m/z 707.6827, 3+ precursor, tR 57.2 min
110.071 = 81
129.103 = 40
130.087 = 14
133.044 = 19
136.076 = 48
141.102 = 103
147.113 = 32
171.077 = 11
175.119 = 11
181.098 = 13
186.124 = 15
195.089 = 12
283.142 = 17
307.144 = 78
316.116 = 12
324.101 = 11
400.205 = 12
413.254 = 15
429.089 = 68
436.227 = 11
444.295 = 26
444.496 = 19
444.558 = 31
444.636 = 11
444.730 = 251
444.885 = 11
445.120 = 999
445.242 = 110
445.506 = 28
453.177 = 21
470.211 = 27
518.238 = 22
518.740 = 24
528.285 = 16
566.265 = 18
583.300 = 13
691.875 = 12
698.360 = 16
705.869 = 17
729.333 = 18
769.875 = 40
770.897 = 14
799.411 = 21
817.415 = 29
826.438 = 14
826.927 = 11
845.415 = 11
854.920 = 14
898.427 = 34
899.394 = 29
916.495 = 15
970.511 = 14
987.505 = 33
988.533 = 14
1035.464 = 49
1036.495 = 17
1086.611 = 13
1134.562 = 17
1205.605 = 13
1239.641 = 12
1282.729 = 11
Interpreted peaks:
y1 +K 147.113
y2 +C[Carbamidomethyl] 307.144
y3 +Y 470.211
y4 +I 583.300
y8 1035.464
y8++ 518.238
b1 +[Carbamidomethyl]-K 186.124
b3 +NL 413.254
b4 +D 528.285
b7 +STT 817.415
b8 +V 916.495
b9 +A 987.505
b14++ 769.875
b15++ +I 826.438
y1-H2O 129.103
y1-NH3 130.087
y3-NH3 453.177
y4-NH3 566.265
b2-NH3 283.142
b6-H2O 698.360
b7-H2O 799.411
b7-H2O++ 400.205
b11-H2O 1205.605
GEE internal 316.116
imm(H) 110.071
imm(C(cam)) 133.044
imm(Y) 136.076
y8++ isotope 518.740
Best hit: [Carbamidomethyl]-KNLDSTTVAVHGEEIYC[Carbamidomethyl]K
Confidence in the match: 50%
Close rivals: K[Carbamidomethyl]NLDSTTVAVHGEEIYC[Carbamidomethyl]K, 35%
Protein: Cysteine and glycine-rich protein 1 (CSRP1, P21291)
Protein's organism: Homo sapiens

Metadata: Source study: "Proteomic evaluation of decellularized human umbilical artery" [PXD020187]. The sample derives from Homo sapiens. Proteins were cut into peptides with trypsin. The spectra come from LTQ, and fragmentation was by HCD.